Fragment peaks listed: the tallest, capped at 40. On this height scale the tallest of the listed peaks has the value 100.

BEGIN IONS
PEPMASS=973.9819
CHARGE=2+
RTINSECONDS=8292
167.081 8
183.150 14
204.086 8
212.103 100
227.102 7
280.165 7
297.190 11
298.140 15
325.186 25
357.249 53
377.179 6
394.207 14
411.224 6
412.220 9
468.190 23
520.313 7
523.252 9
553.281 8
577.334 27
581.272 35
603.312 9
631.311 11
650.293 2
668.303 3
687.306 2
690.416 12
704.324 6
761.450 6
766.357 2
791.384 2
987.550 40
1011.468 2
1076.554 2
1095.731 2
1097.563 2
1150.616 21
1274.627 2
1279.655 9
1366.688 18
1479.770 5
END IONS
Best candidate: C[+57.0215]IPN[-17.0265]LSEYPEAIGYPIK
Estimated confidence: 70%
Neutral mass: 1945.949 Da
Fragment matches: int. PE at 227.102 | int. N[-17.0265]LS at 298.140 | y3 at 357.249 | int. PEAI at 411.224 | b4 at 468.190 | y4 at 520.313 | a5 at 553.281 | y5 at 577.334 | b5 at 581.272 | int. PEAIGY at 631.311 | b6-H2O at 650.293 | b6 at 668.303 | y6 at 690.416 | y7 at 761.450 | y9 at 987.550 | y10 at 1150.616 | y11 at 1279.655 | y12 at 1366.688 | y13 at 1479.770

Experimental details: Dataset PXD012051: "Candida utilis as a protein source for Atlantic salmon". Taxon: Salmo salar. Sample details: material: blood plasma. enzyme=trypsin. For these measurements the instrument was Q Exactive.